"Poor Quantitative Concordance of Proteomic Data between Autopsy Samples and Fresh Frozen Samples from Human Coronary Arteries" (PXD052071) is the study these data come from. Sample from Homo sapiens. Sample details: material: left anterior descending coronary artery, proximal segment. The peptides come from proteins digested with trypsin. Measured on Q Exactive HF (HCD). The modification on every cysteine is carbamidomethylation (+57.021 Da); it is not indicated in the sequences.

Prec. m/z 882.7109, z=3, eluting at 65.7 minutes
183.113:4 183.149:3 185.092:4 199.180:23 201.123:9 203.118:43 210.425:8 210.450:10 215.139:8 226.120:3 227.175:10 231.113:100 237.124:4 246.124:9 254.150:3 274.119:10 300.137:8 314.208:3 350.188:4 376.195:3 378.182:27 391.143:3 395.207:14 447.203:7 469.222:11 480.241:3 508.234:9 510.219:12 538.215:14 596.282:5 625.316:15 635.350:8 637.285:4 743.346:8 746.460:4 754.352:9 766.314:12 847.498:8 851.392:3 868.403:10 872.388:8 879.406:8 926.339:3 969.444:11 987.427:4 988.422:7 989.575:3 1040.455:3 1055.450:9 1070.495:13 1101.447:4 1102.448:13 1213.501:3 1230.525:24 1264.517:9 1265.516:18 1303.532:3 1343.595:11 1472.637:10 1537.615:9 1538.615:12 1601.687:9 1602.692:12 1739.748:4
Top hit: [Delta:H(2)C(2)]-FGFCPMAAHEEICTTNEGVMYR (90%)
Modifications: an acetaldehyde adduct on the N-terminus
Calculated mass: 2645.1171 Da
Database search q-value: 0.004
From protein: Fibronectin (FN1, P02751)
Location: 458-479
Interpreted peaks:
ion	m/z
a2	203.12
b2	231.11
internal PMA	300.14
a3	350.19
b3	378.18
y3	469.22
internal PMAAH	508.23
a4	510.22
b4	538.22
y5	625.32
y6	754.35
b6	766.31
y7	868.40
y8	969.44
y9	1070.50
y10-NH3	1213.50
y10	1230.53
b11	1303.53
y11	1343.60
y12	1472.64
y13	1601.69
y13 iso1	1602.69